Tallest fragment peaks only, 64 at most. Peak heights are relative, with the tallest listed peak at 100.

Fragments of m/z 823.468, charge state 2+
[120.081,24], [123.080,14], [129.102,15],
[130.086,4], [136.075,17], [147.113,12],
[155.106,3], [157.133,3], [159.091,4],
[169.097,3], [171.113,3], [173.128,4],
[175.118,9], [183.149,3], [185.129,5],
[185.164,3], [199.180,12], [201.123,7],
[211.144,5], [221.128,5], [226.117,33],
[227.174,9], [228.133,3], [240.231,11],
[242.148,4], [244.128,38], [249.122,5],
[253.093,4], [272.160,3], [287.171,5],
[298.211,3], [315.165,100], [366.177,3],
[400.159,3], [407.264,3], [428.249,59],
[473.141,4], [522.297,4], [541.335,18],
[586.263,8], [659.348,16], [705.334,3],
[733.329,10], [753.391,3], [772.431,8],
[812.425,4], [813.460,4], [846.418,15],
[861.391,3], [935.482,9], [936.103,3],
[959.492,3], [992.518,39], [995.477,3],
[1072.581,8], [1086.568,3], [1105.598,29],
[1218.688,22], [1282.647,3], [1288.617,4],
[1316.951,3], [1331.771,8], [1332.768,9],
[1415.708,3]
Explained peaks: 147.113 [y1]; 407.264 [y3]; 522.297 [y4]; 659.348 [y5]; 772.431 [y6]; 992.518 [y8]; 1105.598 [y9]; 1218.688 [y10]; 1331.771 [y11]; 244.128 [b2]; 315.165 [b3]; 428.249 [b4]; 541.335 [b5]; 129.102 [y1-H2O]; 130.086 [y1-NH3]; 226.117 [b2-H2O]; 287.171 [a3]; 157.133 [internal-LA-CO]; 171.113 [internal-LG]; 185.129 [internal-LA]; 199.180 [internal-LL-CO]; 227.174 [internal-LL]; 253.093 [internal-HD]; 298.211 [internal-LAL]; 366.177 [internal-LHD]; 400.159 [internal-HDF]; 120.081 [immonium F]; 136.075 [immonium Y]; 1332.768 [y11+i]
Proposed sequence: [Carbamyl]-SLALLLGYLHDFLK
Est. probability: 0.99
PTMs: carbamylation on the N-terminus | Molecular formula: C79H124N18O20 | Calculated mass: 1644.9239 Da | Intensity explained: 74% | From protein: Mortality factor 4-like protein 2 (MORF4L2, Q15014) | Residues: 248-261 | Precursor neutral mass: 1644.921 Da | Order not shown by the fragments: S1-L2, G7-Y8, F12-L13

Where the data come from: The material is from Homo sapiens. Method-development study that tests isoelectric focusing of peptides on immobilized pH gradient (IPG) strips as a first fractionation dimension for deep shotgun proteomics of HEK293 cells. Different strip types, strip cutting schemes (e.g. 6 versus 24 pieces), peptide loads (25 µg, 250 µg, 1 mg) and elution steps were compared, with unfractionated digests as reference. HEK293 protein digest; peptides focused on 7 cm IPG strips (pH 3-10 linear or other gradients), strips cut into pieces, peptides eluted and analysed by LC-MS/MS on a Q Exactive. Sample details: run type: fraction series; strain: HEK293; material: cells; dose: 1 mg peptide; fraction: 03. The sample was digested using trypsin. Fragmentation was carried out by HCD.